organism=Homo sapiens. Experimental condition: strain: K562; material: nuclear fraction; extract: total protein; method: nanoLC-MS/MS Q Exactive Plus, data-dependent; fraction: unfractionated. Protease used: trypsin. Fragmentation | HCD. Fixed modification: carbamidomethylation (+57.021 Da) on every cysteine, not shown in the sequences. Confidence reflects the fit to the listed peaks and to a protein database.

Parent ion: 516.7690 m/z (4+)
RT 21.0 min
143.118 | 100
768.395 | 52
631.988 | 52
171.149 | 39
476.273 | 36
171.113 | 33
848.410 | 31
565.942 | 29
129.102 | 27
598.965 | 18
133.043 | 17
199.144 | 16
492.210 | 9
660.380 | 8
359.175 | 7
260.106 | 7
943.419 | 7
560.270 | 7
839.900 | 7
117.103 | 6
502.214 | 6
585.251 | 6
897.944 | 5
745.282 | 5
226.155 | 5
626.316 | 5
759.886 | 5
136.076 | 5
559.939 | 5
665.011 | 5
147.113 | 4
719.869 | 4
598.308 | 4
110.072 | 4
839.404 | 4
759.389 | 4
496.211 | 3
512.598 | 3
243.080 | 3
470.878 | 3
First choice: AVVVCPKDEDYKQRTQK
P(correct): 0.99
From protein: Heterogeneous nuclear ribonucleoprotein U (HNRNPU, Q00839)
Location: 603-619
Species: Homo sapiens
Neutral mass: 2063.047 Da
Order taken from the database: K7-D8, E9-D10, Y11-K12, Q13-Q16
Ions assigned: 147.11 -> y1, 660.38 -> y5, 476.27 -> y7(2+), 598.31 -> y9(2+), 719.87 -> y11(2+), 768.40 -> y12(2+), 512.60 -> y12(3+), 848.41 -> y13(2+), 565.94 -> y13(3+), 897.94 -> y14(2+), 598.97 -> y14(3+), 631.99 -> y15(3+), 665.01 -> y16(3+), 171.11 -> b2, 129.10 -> y1-H2O, 759.39 -> y12-H2O(2+), 759.89 -> y12-NH3(2+), 839.40 -> y13-H2O(2+), 839.90 -> y13-NH3(2+), 143.12 -> a2, 171.15 -> internal-VV-CO, 199.14 -> internal-VV, 226.16 -> internal-PK, 260.11 -> internal-VC, 359.18 -> internal-VVC, 585.25 -> internal-PKDED, 133.04 -> imm(C(cam)), 136.08 -> imm(Y)